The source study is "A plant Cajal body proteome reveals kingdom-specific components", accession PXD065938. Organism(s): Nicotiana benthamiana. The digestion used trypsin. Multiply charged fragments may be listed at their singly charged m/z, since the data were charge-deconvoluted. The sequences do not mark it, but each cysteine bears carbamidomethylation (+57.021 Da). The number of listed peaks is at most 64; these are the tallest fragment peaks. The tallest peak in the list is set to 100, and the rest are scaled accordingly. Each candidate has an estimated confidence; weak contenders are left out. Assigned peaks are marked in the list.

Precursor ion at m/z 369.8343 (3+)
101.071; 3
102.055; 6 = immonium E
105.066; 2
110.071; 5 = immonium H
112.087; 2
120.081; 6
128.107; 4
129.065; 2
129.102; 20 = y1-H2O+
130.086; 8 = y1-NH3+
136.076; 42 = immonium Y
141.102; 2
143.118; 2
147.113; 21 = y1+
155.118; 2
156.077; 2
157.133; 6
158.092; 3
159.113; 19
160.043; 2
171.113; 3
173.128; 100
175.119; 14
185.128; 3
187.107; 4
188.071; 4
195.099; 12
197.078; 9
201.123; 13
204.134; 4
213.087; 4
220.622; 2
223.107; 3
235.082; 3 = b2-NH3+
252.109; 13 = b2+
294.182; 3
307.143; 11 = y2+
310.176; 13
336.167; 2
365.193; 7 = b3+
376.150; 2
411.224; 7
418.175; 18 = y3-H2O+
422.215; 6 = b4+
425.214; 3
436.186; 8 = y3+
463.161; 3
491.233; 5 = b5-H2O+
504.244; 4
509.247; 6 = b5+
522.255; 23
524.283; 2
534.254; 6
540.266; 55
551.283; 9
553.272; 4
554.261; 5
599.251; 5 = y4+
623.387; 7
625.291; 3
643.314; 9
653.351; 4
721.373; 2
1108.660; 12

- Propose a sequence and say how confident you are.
  NHLGSYECK (0.99)

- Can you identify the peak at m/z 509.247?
  The signal at m/z 509.247 is annotated b5+: the first 5 residues (NHLGS), charge 1+.